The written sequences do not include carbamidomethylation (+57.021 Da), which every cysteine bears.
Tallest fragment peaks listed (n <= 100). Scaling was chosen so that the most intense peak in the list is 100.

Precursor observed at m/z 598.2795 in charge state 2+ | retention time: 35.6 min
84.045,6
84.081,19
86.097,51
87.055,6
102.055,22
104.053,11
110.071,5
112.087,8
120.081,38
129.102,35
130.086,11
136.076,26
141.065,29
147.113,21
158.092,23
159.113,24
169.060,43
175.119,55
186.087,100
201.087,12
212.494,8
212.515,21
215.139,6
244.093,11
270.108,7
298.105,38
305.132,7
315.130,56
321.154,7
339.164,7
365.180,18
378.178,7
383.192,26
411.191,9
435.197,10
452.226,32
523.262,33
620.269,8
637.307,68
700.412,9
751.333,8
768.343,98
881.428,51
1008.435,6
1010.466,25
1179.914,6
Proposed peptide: ANELMNAGGYR
Certainty: 99%
Competing matches: n/a
Formula: C49H78N16O17S
Theoretical neutral mass: 1194.5452 Da
Share of listed intensity explained: 71%
Backbone bonds with an ion: 7 of 10
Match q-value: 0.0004
Measured neutral mass: 1194.544 Da
Ion assignments:
84.045 → immonium E-H2O
86.097 → immonium L/I
87.055 → immonium N
102.055 → immonium E
104.053 → immonium M
112.087 → immonium R-NH3
136.076 → immonium Y
158.092 → a2+
169.060 → b2-NH3+
175.119 → y1+
186.087 → b2+
244.093 → internal-NE
298.105 → b3-NH3+
315.130 → b3+
321.154 → y2-NH3+
378.178 → y3-NH3+
411.191 → b4-NH3+
435.197 → y4-NH3+
452.226 → y4+
523.262 → y5+
637.307 → y6+
768.343 → y7+
881.428 → y8+
1010.466 → y9+

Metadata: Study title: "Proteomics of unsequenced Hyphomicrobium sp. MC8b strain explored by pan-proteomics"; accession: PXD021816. Biological source: Hyphomicrobium sp. MC8b. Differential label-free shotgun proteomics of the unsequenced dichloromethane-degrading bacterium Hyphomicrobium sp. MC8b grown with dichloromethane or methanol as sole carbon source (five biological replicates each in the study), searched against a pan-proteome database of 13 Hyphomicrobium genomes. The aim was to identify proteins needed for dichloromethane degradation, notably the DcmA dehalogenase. Conditions of this sample: strain: MC8b; material: cells; medium: mineral minimal medium; time: exponential phase; genome: PRJEB40967. Digestion: trypsin. Run on Q Exactive HF.